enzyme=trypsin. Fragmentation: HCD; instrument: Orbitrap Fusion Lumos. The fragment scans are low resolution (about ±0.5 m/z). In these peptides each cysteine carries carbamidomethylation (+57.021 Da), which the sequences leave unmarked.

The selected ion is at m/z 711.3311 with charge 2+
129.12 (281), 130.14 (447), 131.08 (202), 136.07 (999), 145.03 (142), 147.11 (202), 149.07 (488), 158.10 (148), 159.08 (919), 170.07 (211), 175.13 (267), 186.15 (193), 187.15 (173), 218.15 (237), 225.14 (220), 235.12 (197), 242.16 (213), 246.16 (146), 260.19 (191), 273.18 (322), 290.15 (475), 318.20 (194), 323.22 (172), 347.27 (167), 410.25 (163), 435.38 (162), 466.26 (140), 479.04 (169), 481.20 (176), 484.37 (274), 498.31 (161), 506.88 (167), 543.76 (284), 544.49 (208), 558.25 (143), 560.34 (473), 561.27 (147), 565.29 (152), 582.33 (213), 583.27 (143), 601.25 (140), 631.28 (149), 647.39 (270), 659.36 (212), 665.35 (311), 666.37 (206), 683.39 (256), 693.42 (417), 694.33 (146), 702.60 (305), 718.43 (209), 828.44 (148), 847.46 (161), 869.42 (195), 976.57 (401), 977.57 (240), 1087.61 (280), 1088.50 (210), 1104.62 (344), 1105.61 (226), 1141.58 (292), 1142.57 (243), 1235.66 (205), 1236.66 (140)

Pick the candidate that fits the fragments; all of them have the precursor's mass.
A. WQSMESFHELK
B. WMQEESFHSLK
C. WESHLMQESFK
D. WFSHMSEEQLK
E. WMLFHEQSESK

B: WMQEESFHSLK.

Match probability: 99%
Interpreted peaks:
y1-H2O: 129.12
y1-NH3: 130.14
y1: 147.11
y2-H2O: 242.16
y2: 260.19
a2: 290.15
b2: 318.20
y3: 347.27
y4-H2O: 466.26
y4: 484.37
b4-NH3: 558.25
y5: 631.28
precursor-H2O++: 702.60
y6: 718.43
y7: 847.46
y8: 976.57
y8 13C: 977.57
y9-NH3: 1087.61
y9-NH3 13C: 1088.50
y9: 1104.62
y9 13C: 1105.61
y10: 1235.66
y10 13C: 1236.66